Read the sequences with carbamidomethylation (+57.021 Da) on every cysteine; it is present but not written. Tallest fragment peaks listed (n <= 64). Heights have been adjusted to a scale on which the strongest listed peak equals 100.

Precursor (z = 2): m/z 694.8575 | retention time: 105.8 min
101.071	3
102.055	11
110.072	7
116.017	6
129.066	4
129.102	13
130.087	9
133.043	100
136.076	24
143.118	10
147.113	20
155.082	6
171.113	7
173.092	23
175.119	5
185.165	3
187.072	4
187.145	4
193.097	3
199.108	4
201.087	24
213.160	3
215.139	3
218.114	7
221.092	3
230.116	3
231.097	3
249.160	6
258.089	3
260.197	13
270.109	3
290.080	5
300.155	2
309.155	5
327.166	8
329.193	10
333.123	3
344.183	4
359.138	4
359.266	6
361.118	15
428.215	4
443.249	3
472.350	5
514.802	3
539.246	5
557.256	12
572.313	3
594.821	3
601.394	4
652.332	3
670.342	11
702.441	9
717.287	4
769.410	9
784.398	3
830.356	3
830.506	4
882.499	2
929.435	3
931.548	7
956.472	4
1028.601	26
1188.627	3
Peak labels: 147.113 = y1, 260.197 = y2, 359.266 = y3, 472.350 = y4, 601.394 = y5, 702.441 = y6, 830.506 = y7, 931.548 = y8, 1028.601 = y9, 514.802 = y9^2, 1188.627 = y10, 594.821 = y10^2, 201.087 = b2, 361.118 = b3, 129.102 = y1-H2O, 130.087 = y1-NH3, 173.092 = a2, 333.123 = a3, 309.155 = int(PTQ-H2O), 327.166 = int(PTQ), 344.183 = int(TEI), 359.138 = int(CPT), 428.215 = int(PTQT), 443.249 = int(TEIV), 557.256 = int(PTQTE), 670.342 = int(PTQTEI), 101.071 = imm(Q), 102.055 = imm(E), 133.043 = imm(C(cam))
Likeliest peptide: AECPTQTEIVIK
Estimated probability: 0.99
Alternatives: none close
PTMs: only the fixed ones; Theoretical neutral mass: 1387.7017 Da; Error: -0.9 ppm; Intensity explained: 67%; Backbone bonds with an ion: 10 of 11; Source protein: Large ribosomal subunit protein uL6 (rplF, Q7WRA8); Protein's organism: Bordetella bronchiseptica

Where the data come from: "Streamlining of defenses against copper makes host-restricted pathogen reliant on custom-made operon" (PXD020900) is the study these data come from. Sample source (organism): Bordetella bronchiseptica. Conditions of this sample: material: cells; medium: Stainer-Scholte medium. Protein cleavage by trypsin. Measured on Q Exactive.